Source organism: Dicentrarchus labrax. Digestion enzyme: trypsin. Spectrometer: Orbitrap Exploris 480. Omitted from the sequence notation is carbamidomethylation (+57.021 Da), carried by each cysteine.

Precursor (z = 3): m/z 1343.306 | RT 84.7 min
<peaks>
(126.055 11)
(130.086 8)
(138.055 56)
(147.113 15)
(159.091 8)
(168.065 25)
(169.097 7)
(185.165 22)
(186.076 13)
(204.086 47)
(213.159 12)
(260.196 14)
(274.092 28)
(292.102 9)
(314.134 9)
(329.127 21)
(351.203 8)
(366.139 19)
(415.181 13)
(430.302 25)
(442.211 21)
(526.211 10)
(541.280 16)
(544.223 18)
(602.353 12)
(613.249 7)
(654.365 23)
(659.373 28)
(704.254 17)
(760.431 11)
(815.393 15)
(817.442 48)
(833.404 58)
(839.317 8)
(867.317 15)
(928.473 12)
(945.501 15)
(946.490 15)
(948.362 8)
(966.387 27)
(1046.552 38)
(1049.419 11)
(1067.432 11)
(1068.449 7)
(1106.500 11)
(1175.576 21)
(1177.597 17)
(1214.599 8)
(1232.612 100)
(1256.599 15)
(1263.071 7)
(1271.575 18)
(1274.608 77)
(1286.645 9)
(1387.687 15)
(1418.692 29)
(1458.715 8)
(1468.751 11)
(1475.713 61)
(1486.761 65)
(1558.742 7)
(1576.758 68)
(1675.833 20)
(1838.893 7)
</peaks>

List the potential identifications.
  VLPACLPEKDYTVPSETECYVTGWGETQGTGGDGLLK 0.99

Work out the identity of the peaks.
147.113 (y1), 260.196 (y2), 430.302 (y4), 602.353 (y6), 659.373 (y7), 817.442 (y9), 945.501 (y10), 1046.552 (y11), 1232.612 (y13), 1418.692 (y14), 1475.713 (y15), 1576.758 (y16), 1675.833 (y17), 1838.893 (y18), 1271.575 (y24(2+)), 213.159 (b2), 541.280 (b5), 654.365 (b6), 1286.645 (b11), 1387.687 (b12), 1486.761 (b13), 130.086 (y1-NH3), 928.473 (y10-NH3), 1214.599 (y13-H2O), 1558.742 (y16-H2O), 1106.500 (y21-NH3(2+)), 1263.071 (y24-NH3(2+)), 1468.751 (b13-H2O), 185.165 (a2), 169.097 (int. PA), 314.134 (int. PSE), 329.127 (int. PAC), 415.181 (int. PSET), 442.211 (int. LPAC), 544.223 (int. PSETE), 704.254 (int. PSETEC), 159.091 (immonium W)

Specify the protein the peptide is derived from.
Plasminogen (plg, A0A8C4EPU0), residues 691 to 727.